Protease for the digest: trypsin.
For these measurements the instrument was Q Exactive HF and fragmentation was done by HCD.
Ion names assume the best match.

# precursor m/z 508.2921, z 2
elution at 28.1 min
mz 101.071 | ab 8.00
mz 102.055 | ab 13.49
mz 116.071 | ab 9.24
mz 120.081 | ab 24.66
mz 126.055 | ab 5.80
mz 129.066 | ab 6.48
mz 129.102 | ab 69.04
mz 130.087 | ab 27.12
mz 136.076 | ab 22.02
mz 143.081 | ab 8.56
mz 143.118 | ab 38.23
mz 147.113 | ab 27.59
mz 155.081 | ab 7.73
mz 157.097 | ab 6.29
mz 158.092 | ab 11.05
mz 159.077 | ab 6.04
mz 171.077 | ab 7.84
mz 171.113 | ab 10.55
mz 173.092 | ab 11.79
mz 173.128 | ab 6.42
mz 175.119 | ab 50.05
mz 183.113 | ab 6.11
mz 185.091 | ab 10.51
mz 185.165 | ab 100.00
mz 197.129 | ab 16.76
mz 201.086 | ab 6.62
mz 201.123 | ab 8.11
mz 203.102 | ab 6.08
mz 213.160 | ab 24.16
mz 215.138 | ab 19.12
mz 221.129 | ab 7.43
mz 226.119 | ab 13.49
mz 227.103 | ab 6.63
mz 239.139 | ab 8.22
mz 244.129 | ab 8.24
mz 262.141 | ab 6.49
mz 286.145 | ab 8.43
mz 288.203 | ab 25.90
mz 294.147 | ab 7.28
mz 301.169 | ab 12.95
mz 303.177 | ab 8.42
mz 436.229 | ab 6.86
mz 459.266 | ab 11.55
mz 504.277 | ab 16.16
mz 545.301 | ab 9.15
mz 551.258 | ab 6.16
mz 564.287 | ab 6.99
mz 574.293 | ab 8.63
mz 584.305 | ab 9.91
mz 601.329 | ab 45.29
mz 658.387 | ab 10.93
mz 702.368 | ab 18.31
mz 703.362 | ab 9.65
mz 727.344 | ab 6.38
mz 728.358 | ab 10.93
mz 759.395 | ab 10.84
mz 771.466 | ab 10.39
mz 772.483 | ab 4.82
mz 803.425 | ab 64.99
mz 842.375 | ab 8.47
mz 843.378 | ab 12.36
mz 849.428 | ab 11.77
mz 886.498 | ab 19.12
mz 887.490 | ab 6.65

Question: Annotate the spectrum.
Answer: 175.119: y1 +R; 288.203: y2 +L; 504.277: y4 +SE; 601.329: y5 +P; 301.169: y5 2+; 803.425: y7 +TT; 213.160: b2 +LV; 158.092: y1-NH3; 244.129: y4-NH3 2+; 584.305: y5-NH3; 185.165: a2; 102.055: E immonium

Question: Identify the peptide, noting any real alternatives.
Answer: LVTTPSELR
Reliability: 0.99

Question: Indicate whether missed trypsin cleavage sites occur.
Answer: Zero missed sites.

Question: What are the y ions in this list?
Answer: y1, y2, y4, y5 and y7.

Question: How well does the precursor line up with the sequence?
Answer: Since the calculated m/z is 508.2928, the error works out to -1.3 ppm.